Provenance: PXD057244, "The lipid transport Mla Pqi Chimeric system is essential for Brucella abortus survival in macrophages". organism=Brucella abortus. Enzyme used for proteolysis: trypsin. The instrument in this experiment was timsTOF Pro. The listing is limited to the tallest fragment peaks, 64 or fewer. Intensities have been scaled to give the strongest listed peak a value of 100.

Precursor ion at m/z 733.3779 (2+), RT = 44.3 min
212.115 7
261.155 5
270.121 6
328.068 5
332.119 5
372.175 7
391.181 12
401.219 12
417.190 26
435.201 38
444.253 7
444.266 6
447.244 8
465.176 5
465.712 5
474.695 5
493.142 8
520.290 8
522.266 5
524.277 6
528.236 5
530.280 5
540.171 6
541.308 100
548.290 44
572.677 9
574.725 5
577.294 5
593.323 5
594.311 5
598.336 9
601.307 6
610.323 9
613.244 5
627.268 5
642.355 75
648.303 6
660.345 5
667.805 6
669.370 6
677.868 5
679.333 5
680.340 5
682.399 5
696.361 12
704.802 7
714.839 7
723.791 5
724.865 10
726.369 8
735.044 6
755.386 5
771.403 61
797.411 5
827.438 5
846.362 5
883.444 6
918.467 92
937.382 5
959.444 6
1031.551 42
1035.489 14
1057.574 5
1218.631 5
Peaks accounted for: 401.219 = TWL internal; 417.190 = b3-H2O; 435.201 = b3; 444.253 = y4; 520.290 = a4; 524.277 = y5-NH3; 530.280 = b4-H2O; 541.308 = y5; 548.290 = b4; 642.355 = y6; 724.865 = precursor-NH3^2; 771.403 = y7; 918.467 = y8; 1031.551 = y9
Proposed sequence: FTWLFETPPATR
Confidence in the match: 99%
Runners-up: none
Modifications: none
Formula: C71H100N16O18
Cleavages seen: 6 of 11
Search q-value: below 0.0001
Protein match: Acetyltransferase, GNAT family (BruAb2_0091, Q579Z2)
Protein's organism: Brucella abortus